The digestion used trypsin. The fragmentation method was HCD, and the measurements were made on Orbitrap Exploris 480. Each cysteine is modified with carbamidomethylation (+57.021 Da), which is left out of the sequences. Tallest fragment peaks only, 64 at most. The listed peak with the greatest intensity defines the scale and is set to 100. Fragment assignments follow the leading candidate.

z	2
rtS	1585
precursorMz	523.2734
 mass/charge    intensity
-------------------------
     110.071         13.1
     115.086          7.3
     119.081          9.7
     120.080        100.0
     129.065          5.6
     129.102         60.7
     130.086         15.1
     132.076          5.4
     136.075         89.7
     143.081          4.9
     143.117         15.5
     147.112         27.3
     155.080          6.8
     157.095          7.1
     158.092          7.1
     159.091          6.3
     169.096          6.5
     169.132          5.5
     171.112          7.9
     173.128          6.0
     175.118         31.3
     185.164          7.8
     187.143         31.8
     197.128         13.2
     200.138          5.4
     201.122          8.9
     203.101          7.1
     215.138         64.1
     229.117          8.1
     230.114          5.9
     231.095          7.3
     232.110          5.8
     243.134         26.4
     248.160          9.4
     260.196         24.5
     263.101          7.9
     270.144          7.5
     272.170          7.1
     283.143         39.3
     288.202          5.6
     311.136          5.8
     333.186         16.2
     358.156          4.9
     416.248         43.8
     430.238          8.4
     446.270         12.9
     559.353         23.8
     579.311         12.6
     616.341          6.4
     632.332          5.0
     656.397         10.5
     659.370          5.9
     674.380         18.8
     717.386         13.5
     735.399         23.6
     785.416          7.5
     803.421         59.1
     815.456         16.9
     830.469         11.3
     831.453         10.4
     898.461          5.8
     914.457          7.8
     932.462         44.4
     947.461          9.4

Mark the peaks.
147.112: y1 +K
248.160: y2 +T
416.248: y4 +PA
579.311: y5 +Y
735.399: y7 +GV
898.461: y8 +Y
311.136: b2 +FY
129.102: y1-H2O
130.086: y1-NH3
717.386: y7-H2O
283.143: a2
270.144: internal PAT
120.080: F immonium
136.075: Y immonium

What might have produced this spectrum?
FYGVYPATK (very high, 99%)

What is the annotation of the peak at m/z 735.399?
The peak at m/z 735.399 is y7: the last 7 residues (GVYPATK), charge 1+.